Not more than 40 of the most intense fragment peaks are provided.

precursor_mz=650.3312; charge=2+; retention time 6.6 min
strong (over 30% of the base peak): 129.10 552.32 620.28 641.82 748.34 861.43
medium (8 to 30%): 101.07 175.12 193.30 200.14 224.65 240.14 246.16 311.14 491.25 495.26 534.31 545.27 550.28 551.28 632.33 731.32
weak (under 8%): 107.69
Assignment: (pyro)-QAQKLQENMAR [99%]
Mods: cyclisation to pyroglutamate on the N-terminus | Chemical formula: C53H90N18O18S | Calculated mass: 1298.6401 Da | Error: +5.9 ppm | Backbone bonds with an ion: 6 of 10 | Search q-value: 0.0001 | Taxon: Acididesulfobacillus acetoxydans
Peak assignments:
mz,ion
175.12,y1
246.16,y2
620.28,y5
748.34,y6
861.43,y7
495.26,y8 2+
311.14,b3
552.32,b5
731.32,y6-NH3
534.31,b5-H2O
641.82,precursor-NH3 2+
101.07,imm. Q

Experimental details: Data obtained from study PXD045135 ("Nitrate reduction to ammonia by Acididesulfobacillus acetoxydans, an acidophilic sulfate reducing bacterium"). The sample was prepared from Acididesulfobacillus acetoxydans. The sample: strain: DSM 29876; material: cells; medium: anoxic basal medium with glycerol and yeast extract; time: mid-exponential phase; treatment: sulfate as electron acceptor (20 mM sulfate). Cleaved with trypsin. The mass spectrometer used was Orbitrap Exploris 480, with HCD as the fragmentation method.